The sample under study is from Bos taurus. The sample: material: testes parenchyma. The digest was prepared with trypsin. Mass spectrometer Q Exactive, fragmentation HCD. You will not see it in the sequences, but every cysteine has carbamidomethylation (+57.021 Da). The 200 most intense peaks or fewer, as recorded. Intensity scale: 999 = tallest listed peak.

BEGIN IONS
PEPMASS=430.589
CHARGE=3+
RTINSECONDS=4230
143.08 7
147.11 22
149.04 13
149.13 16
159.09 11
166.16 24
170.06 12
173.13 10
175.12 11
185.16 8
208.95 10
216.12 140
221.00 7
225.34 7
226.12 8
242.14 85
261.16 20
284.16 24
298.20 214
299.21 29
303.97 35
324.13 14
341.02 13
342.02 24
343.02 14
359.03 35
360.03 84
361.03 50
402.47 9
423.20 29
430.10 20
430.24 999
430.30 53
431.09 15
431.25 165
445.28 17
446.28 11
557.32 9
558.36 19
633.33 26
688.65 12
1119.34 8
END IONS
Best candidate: DAHVPIVLAINK
P(correct): 90%
PTMs: none
Chemical formula: C59H100N16O16
Share of listed intensity explained: 6%
Bond coverage: 7 of 11
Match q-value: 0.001
Source protein: Translation initiation factor IF-2, mitochondrial (MTIF2, P46198)
Protein positions: 278-289
Measured neutral mass: 1288.745 Da
Fragment annotation:
y1	147.11
y2	261.16
b3	324.13
b4	423.20
y4	445.28
y5	558.36
b6	633.33